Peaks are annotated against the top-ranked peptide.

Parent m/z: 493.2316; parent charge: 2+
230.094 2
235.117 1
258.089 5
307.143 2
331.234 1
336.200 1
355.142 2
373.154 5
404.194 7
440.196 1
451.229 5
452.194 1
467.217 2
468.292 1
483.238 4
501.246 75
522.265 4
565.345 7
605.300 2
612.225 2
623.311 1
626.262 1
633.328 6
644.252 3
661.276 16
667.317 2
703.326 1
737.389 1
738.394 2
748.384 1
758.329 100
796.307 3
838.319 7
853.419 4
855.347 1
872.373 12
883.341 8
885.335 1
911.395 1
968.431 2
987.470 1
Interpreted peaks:
ion	m/z
int PC[Carbamidomethyl]-28	230.094
int PC[Carbamidomethyl]	258.089
y2	307.143
int PC[Carbamidomethyl]P	355.142
y3	404.194
int PC[Carbamidomethyl]PP	452.194
y4-18	483.238
y4	501.246
int PC[Carbamidomethyl]PPC[Carbamidomethyl]	612.225
y5-17	644.252
y5	661.276
y6	758.329
y7-17	855.347
y7	872.373
ID: INPC[Carbamidomethyl]PPC[Carbamidomethyl]K
ID confidence: 0.99
Mods: carbamidomethylation on C4 and carbamidomethylation on C7; Formula: C41H68N12O12S2; Theoretical neutral mass: 984.4521 Da; Mass error: -3.5 ppm; Intensity explained: 76%; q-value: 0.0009; Neutral mass: 984.449 Da; Specificity: one end was not made by the enzyme

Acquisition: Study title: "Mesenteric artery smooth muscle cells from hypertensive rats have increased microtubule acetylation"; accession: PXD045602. The sample originates from Rattus norvegicus. Recorded for this sample: material: mesenteric artery; extract: anti-acetylated tubulin immunoprecipitation, trypsin and Glu-C digest. Digestion protease: trypsin. Analysis was carried out on timsTOF Pro. Fragments with a clear isotope pattern were recalculated as singly charged ions.